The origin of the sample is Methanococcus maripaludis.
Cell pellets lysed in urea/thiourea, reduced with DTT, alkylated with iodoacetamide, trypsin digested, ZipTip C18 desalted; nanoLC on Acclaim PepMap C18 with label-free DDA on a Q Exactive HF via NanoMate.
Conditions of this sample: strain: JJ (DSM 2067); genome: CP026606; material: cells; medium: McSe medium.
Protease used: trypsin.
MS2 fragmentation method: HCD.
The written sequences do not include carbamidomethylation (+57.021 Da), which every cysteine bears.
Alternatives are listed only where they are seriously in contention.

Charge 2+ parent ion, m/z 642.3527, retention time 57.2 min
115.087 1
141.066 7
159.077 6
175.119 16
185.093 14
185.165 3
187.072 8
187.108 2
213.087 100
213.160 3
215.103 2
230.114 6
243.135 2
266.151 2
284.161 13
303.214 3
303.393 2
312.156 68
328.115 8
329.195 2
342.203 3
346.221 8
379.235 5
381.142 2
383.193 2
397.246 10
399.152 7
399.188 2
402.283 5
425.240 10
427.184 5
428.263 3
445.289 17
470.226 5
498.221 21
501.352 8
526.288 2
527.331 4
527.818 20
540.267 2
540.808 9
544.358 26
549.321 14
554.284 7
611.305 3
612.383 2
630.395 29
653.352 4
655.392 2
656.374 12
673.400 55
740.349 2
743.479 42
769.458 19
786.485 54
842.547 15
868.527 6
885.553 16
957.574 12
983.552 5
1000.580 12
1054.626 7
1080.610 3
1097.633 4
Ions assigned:
  175.119 y1 +R
  346.221 y2 +K[Carbamyl]
  445.289 y3 +V
  544.358 y4 +V
  673.400 y5 +E
  786.485 y6 +I
  885.553 y7 +V
  1000.580 y8 +D
  1097.633 y9 +P
  549.321 y9++
  187.072 b2 +AD
  399.152 b4 +PD
  498.221 b5 +V
  611.305 b6 +I
  740.349 b7 +E
  329.195 y2-NH3
  428.263 y3-NH3
  527.331 y4-NH3
  655.392 y5-H2O
  656.374 y5-NH3
  769.458 y6-NH3
  868.527 y7-NH3
  983.552 y8-NH3
  1080.610 y9-NH3
  540.808 y9-NH3++
  381.142 b4-H2O
  159.077 a2
  470.226 a5
  185.093 internal DP-CO
  185.165 internal VI-CO
  187.108 internal DV-CO
  213.087 internal DP
  213.160 internal VI
  215.103 internal DV
  243.135 internal IE
  312.156 internal PDV
  328.115 internal DPD
  342.203 internal VIE
  425.240 internal PDVI
  427.184 internal DPDV
  554.284 internal PDVIE
  653.352 internal PDVIEV
Peptide candidates:
  ADPDVIEVVK[Carbamyl]R	90%
Elemental formula: C55H94N16O19; Error: +2.1 ppm; Backbone bonds with an ion: 9 of 10; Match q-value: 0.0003; Neutral mass: 1282.691 Da